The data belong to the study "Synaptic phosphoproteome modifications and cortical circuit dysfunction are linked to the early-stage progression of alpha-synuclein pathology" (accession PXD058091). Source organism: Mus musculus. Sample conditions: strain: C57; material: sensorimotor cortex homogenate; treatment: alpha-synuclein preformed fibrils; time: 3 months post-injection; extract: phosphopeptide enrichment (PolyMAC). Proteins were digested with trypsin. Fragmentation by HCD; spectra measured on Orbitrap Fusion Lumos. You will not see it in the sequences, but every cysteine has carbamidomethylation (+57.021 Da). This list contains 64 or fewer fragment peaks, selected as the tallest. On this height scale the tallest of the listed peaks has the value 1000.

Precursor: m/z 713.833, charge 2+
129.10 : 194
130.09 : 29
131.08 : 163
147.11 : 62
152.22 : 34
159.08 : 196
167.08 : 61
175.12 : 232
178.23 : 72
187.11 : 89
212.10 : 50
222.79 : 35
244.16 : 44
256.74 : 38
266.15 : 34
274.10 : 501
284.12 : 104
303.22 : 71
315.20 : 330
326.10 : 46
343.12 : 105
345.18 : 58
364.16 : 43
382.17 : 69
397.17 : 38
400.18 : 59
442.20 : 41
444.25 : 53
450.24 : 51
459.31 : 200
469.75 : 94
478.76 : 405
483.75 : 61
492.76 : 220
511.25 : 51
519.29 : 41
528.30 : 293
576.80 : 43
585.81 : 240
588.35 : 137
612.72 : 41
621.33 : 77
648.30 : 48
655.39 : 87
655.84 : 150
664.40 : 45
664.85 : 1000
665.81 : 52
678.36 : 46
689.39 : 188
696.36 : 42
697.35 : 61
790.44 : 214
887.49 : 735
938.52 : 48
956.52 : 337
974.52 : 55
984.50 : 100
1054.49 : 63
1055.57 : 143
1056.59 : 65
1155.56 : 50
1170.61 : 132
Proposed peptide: SADVS[+79.9663]PTTEGVKR - 99%
Mods: phosphorylation on S5
Molecular formula: C55H96N17O25P
Share of listed intensity explained: 64%
Bond coverage: 10 of 12
Observed mass: 1425.651 Da
Annotation:
mz,ion
131.08,a2
159.08,b2
175.12,y1
274.10,b3
303.22,y2
442.20,b5-H3PO4
444.25,y8²⁺
459.31,y4
478.76,y9-H3PO4²⁺
528.30,y10-H3PO4²⁺
585.81,y11-H3PO4²⁺
588.35,y5
621.33,y12-H3PO4²⁺
664.85,parent-H3PO4²⁺
689.39,y6
790.44,y7
887.49,y8
956.52,y9-H3PO4
1054.49,y9
1055.57,y10-H3PO4
1170.61,y11-H3PO4